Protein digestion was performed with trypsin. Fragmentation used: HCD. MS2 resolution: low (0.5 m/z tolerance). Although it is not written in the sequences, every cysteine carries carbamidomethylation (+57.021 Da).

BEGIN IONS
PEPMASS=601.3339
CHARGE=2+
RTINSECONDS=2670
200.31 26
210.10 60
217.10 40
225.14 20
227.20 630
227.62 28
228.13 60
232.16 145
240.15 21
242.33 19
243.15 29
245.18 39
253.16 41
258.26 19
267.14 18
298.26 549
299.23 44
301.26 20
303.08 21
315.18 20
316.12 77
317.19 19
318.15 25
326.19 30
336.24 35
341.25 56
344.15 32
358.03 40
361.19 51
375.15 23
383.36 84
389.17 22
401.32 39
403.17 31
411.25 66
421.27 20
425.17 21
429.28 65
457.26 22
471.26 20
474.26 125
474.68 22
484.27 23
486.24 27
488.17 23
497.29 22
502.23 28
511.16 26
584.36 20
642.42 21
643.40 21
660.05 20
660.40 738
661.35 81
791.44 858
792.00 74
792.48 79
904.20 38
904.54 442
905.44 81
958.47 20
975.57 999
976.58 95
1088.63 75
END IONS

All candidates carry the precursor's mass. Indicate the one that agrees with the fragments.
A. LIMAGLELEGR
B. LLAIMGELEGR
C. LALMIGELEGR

B = LLAIMGELEGR. Matched b and y fragment ions: 10 for A, 12 for B and 8 for C.

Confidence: very high, 99%
Labelled peaks: y9 (975.57), y7 (791.44), y6 (660.40), b2 (227.20), b3 (298.26), y8 (904.54), y2 (232.16), y4 (474.26), y9 isotope (976.58), a4 (383.36), y6 isotope (661.35), y8 isotope (905.44), y10 (1088.63), b4 (411.25), y3 (361.19), y3-NH3 (344.15), y4-NH3 (457.26), y6-H2O (642.42), y9-NH3 (958.47)